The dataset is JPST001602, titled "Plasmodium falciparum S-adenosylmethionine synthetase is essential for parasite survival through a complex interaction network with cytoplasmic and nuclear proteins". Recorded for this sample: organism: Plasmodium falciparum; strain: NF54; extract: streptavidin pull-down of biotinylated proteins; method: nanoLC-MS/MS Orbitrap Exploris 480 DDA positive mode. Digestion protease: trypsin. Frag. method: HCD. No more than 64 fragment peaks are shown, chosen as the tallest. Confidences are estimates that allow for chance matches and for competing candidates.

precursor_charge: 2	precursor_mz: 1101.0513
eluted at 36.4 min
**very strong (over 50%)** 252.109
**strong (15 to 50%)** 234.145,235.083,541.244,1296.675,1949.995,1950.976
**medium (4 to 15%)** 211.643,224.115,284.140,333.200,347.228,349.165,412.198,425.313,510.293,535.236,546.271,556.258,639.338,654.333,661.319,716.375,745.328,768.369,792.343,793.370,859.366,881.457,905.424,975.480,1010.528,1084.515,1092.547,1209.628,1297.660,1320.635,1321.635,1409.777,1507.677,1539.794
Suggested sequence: NHPWQEISSLQLEEYLSK [near certain]
Mods: none; Chemical formula: C99H149N25O32; Monoisotopic mass: 2200.0800 Da; Explained intensity: 72%; Bond coverage: 12 of 17; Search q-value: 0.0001; Observed mass: 2200.088 Da; Residues the ladder does not order: N1-H2, Q5-E6, S9-Q11, S17-K18
Fragment annotation:
- a(2)+, 224.115
- y(2)+, 234.145
- b(2)-NH3+, 235.083
- b(2)+, 252.109
- int(PW), 284.140
- y(3)+, 347.228
- b(3)+, 349.165
- int(PWQ), 412.198
- y(4)+, 510.293
- b(4)+, 535.236
- int(PWQE), 541.244
- y(5)+, 639.338
- y(6)+, 768.369
- b(6)+, 792.343
- y(7)+, 881.457
- b(7)+, 905.424
- y(16)++, 975.480
- precursor-NH3++, 1092.547
- y(10)+, 1209.628
- y(11)+, 1296.675
- b(11)+, 1320.635
- b(11)+ M+1, 1321.635
- y(12)+, 1409.777
- y(16)+, 1949.995